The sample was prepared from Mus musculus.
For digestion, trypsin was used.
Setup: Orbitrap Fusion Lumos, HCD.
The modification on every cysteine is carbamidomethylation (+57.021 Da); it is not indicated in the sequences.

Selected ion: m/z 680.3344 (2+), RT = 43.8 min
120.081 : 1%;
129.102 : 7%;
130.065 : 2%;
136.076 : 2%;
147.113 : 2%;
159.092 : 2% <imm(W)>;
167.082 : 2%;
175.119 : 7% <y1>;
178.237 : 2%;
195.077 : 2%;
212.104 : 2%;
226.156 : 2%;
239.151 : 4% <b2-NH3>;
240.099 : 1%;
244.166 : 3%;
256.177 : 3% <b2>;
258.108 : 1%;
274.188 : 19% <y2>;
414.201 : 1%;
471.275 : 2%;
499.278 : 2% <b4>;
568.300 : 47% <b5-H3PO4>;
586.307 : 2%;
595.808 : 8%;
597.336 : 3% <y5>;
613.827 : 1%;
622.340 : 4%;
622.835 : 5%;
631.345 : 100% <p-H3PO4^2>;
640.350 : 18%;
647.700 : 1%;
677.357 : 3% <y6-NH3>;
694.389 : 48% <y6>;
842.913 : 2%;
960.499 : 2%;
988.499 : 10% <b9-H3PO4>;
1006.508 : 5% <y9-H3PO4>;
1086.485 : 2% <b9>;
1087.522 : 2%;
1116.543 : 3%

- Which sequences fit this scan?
  VRGWS(ph)PPPEVR
Chance of being right: 99%

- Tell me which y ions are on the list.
  y1, y2, y5 and y6.

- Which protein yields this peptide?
  Acetyl-coenzyme A synthetase, cytoplasmic (Acss2, Q9QXG4), residues 26 to 36; it is shared, with other genes numbering 2.

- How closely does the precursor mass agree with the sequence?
  Error +3.4 ppm vs. calculated m/z 680.3321.